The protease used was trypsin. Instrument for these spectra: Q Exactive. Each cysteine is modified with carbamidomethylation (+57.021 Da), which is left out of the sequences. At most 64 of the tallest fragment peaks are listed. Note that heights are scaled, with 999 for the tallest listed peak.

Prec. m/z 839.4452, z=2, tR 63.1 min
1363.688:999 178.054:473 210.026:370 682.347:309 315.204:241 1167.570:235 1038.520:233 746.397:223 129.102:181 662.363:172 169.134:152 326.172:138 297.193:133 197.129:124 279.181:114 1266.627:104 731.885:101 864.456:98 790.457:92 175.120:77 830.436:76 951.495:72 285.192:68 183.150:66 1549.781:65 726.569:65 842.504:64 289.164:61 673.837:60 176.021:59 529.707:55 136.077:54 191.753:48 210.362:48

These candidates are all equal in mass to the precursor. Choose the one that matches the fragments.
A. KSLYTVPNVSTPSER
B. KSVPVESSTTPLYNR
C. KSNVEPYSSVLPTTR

Answer: B

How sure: almost certain, 99%
Explained peaks: y12 1363.688; y12^2 682.347; b3 315.204; y10 1167.570; y9 1038.520; y6-NH3 746.397; y5 662.363; int(VP-CO) 169.134; int(PVE) 326.172; b3-H2O 297.193; int(VP) 197.129; y11 1266.627; y13^2 731.885; y7 864.456; y1 175.120; precursor-H2O^2 830.436; y8 951.495; y14 1549.781; y2 289.164; y12-NH3^2 673.837; immonium Y 136.077